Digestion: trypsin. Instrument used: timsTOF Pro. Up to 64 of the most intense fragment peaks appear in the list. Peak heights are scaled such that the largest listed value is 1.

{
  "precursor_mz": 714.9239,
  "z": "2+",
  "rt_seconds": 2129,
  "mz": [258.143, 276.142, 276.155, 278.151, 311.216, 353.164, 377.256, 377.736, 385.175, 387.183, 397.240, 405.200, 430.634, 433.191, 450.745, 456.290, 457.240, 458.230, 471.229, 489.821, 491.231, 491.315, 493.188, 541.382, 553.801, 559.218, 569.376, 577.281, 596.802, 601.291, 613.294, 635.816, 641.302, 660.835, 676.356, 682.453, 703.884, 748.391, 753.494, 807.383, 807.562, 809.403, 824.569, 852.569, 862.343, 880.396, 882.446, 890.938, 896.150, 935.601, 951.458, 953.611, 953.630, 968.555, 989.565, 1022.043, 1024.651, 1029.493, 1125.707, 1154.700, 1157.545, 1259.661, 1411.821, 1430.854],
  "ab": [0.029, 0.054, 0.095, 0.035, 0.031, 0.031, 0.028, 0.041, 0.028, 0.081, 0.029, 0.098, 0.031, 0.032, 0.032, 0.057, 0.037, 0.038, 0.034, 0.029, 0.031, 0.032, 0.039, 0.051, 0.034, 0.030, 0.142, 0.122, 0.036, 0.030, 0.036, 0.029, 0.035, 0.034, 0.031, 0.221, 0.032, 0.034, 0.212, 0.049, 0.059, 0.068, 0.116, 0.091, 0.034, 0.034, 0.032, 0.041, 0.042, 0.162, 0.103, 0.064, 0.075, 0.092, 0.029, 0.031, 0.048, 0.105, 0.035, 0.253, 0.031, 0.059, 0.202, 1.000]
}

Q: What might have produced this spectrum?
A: RSIVLLAVTAEEK, probability 99%

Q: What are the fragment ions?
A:
* 258.143 = y2-H2O
* 276.155 = y2
* 377.256 = b7++
* 387.183 = y3-H2O
* 405.200 = y3
* 456.290 = b4
* 458.230 = y4-H2O
* 541.382 = a5
* 569.376 = b5
* 577.281 = y5
* 676.356 = y6
* 682.453 = b6
* 753.494 = b7
* 824.569 = a8
* 852.569 = b8
* 935.601 = b9-H2O
* 953.611 = b9
* 1024.651 = b10